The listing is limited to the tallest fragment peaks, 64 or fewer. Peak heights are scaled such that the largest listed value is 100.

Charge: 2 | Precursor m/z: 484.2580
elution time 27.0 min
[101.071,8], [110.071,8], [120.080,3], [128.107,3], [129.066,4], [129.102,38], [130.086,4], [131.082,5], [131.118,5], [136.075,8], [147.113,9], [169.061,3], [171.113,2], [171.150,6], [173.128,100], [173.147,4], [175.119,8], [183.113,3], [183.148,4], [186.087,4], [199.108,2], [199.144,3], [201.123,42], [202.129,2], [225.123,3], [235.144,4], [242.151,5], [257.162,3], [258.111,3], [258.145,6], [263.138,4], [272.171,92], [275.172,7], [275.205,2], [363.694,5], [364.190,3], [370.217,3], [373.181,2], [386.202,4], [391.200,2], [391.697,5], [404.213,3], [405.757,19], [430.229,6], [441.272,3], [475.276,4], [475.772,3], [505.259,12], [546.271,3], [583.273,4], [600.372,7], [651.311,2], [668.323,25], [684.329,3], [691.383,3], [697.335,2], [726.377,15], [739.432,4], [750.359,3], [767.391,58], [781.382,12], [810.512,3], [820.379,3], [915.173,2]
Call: TVVYTEQK (very high)
Modified residues: none | Calculated monoisotopic mass: 966.5022 Da | Mass error: -0.8 ppm | Intensity explained: 55% | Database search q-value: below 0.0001 | Measured neutral mass: 966.501 Da
Peak labels: immonium Q at 101.071, y1-H2O at 129.102, y1-NH3 at 130.086, immonium Y at 136.075, y1 at 147.113, int. VV-CO at 171.150, a2 at 173.128, b2-H2O at 183.113, int. VV at 199.144, b2 at 201.123, int. VY-CO at 235.144, y2-H2O at 257.162, y2-NH3 at 258.145, int. VY at 263.138, y2 at 275.172, y3-H2O at 386.202, y3 at 404.213, y4 at 505.259, y5 at 668.323, y6-NH3 at 750.359, y6 at 767.391

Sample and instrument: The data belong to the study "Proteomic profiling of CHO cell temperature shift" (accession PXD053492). The specimen is from Cricetulus griseus. The digest was prepared with trypsin. Precursors were fragmented using HCD; instrument: Orbitrap Eclipse.